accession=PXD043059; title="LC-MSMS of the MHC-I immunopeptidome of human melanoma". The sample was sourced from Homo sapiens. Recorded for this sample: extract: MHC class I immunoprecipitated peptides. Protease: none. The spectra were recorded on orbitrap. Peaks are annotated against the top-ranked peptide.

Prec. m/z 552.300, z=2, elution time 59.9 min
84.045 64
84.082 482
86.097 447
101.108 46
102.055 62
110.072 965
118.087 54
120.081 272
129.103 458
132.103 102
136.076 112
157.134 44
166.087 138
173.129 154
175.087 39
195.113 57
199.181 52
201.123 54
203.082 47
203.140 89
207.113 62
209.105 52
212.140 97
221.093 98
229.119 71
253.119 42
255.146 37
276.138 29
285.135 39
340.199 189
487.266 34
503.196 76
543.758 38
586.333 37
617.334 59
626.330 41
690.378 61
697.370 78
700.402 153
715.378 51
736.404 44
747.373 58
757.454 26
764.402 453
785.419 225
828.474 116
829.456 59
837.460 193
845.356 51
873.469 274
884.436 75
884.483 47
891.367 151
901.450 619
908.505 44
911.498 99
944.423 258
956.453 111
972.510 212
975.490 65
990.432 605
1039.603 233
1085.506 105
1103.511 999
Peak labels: Imm-E-H2O 84.045, Imm-K-NH3 84.082, Imm-L/I 86.097, a1 101.108, Imm-E 102.055, Imm-H 110.072, Imm-F 120.081, y1 132.103, y2 203.140, b2-CH4SO 212.140, b2 276.138, y3 340.199, y4 487.266, y5 586.333, b5 617.334, y6-H2O 697.370, b6-CH4SO 700.402, y6 715.378, a6 736.404, b6-NH3 747.373, b6 764.402, y7 828.474, b7-CH4SO 837.460, a7 873.469, b7-NH3 884.436, b7 901.450, b8-CH4SO 908.505, y8-CH4SO 911.498, b8 972.510, y8 975.490
Possible sequences:
  KM[Oxidation]LEVFHAI (confidence 99%)
Chemical formula: C51H82N12O13S
Cleavages seen: 8 of 8
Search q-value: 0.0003
Protein: Coatomer subunit beta (COPB1, P53618)
Protein positions: 441-449